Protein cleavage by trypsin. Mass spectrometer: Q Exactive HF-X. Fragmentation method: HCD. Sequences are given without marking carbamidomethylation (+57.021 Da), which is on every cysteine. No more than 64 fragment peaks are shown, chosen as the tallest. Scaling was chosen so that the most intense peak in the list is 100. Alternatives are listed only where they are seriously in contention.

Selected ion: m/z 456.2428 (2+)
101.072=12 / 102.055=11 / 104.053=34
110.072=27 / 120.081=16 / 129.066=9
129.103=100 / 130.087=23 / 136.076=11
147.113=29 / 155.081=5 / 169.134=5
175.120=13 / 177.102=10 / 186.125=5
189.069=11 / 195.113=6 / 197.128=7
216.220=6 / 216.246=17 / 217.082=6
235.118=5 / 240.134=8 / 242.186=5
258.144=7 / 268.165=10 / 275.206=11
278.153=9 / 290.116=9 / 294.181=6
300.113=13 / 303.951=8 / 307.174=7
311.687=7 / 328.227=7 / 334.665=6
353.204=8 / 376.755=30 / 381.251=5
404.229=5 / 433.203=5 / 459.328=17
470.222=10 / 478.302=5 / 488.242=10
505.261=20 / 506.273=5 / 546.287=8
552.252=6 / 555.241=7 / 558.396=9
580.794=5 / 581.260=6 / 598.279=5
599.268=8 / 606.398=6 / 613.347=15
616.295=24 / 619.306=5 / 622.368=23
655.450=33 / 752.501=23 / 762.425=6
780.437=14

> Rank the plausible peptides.
1) MGTPHLQK | 0.95

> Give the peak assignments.
101.072 → immonium Q
104.053 → immonium M
110.072 → immonium H
129.103 → y1-H2O
130.087 → y1-NH3
147.113 → y1
189.069 → b2
258.144 → y2-NH3
290.116 → b3
311.687 → y5++
353.204 → y6-H2O++
619.306 → b6-H2O
622.368 → y5
762.425 → y7-H2O
780.437 → y7
Likely interfering peptide: KEETQPPVALKK (3+), giving y2 275.206, y4 459.328, y5 558.396, b5 616.295, y6 655.450, y7 752.501